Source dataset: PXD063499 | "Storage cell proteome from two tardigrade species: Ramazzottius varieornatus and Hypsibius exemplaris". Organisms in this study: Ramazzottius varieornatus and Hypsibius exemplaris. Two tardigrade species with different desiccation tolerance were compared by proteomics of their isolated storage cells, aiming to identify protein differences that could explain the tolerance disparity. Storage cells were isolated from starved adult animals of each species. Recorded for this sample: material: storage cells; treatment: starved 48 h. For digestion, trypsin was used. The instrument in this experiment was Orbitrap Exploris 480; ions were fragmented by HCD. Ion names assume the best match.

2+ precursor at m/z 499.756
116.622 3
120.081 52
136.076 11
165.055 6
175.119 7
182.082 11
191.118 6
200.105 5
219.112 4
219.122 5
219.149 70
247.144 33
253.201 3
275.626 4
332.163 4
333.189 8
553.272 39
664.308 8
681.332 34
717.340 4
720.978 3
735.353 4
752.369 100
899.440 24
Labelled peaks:
- 175.12: y1
- 333.19: y3
- 553.27: y5
- 681.33: y6
- 752.37: y7
- 899.44: y8
- 247.14: b2
- 664.31: y6-NH3
- 332.16: y6-H2O(2+)
- 219.15: a2
- 191.12: internal FA-CO
- 200.11: internal AQ
- 219.11: internal FA
- 120.08: immonium F
- 136.08: immonium Y
Possible identities:
1. VFAQGYGTR [0.99]
Calculated monoisotopic mass: 997.4981 Da; Share of listed intensity explained: 90%; Backbone bonds with an ion: 6 of 8; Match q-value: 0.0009; Organism: Hypsibius exemplaris